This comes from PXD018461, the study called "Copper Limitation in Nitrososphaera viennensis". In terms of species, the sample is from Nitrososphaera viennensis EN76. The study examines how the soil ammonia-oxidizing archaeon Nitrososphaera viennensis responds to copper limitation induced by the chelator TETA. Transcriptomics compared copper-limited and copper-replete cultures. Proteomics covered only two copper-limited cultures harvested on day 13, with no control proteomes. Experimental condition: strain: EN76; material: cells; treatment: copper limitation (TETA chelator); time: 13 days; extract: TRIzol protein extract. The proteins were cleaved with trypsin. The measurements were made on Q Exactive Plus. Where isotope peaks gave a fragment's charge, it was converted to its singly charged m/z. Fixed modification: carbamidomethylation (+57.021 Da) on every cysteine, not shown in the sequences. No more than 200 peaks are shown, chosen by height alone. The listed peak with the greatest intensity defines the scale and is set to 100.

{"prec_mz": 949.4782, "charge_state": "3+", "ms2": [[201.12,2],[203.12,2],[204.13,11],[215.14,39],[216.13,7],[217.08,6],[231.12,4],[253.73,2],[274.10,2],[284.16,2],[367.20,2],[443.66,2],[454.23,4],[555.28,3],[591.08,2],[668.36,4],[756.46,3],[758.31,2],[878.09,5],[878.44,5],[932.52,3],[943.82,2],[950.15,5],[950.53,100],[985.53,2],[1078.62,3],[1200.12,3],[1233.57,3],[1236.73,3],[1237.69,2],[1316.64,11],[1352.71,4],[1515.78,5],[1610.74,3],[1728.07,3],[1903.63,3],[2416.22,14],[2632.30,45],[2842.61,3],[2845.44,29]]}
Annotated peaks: y2 at 204.13, y3 at 367.20, y4 at 454.23, y5 at 555.28, y6 at 668.36, y10 at 1078.62, y18^2 at 985.53, y22 at 2416.22, y24 at 2632.30, y24^2 at 1316.64, b2 at 215.14, b11 at 1233.57, b14 at 1610.74, y9-H2O at 932.52, b3-H2O at 284.16, int IS at 201.12, int SK at 216.13, int SE at 217.08, int SEG at 274.10
What it could be:
1) TISEGEEMLKDVYDASKPGKLTSYGK, highly likely
Calculated mass: 2845.4055 Da
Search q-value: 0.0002
Source protein: DNA primase DnaG (dnaG, A0A060HGP2)
Protein positions: 114-139
Organism: Nitrososphaera viennensis
Neutral mass: 2845.413 Da
Order taken from the database: T1-I2, S3-E4, G5-M8, L9-D11, V12-D14, A15-S16, K17-K20, G25-K26